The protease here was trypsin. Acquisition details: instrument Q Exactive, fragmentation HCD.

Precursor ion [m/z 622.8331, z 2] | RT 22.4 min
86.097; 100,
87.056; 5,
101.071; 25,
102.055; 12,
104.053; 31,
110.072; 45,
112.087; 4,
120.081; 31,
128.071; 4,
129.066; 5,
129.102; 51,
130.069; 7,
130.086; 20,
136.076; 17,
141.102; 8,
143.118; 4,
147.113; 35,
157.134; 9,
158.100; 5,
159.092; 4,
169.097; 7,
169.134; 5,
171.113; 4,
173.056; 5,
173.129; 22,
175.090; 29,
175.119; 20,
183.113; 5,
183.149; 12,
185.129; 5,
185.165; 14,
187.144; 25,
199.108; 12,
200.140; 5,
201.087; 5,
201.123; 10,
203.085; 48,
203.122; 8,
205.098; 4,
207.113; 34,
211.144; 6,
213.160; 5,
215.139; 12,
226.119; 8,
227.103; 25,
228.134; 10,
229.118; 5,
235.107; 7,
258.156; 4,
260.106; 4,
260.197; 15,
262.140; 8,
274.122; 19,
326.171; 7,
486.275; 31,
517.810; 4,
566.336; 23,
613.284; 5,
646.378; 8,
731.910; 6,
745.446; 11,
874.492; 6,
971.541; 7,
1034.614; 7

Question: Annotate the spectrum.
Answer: 86.097 immonium L/I; 102.055 immonium E; 104.053 immonium M; 129.102 y1-H2O; 130.086 y1-NH3; 147.113 y1; 175.090 a2; 203.085 b2; 260.197 y2; 274.122 b3; 326.171 int PQ(+0.98)V; 486.275 y9(2+); 613.284 int PQ(+0.98)VSAE; 646.378 y6; 745.446 y7; 874.492 y8; 971.541 y9

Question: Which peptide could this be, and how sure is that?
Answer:
- MAAPQ(+0.98)VSAEVLK 0.99

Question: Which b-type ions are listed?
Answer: b2 and b3.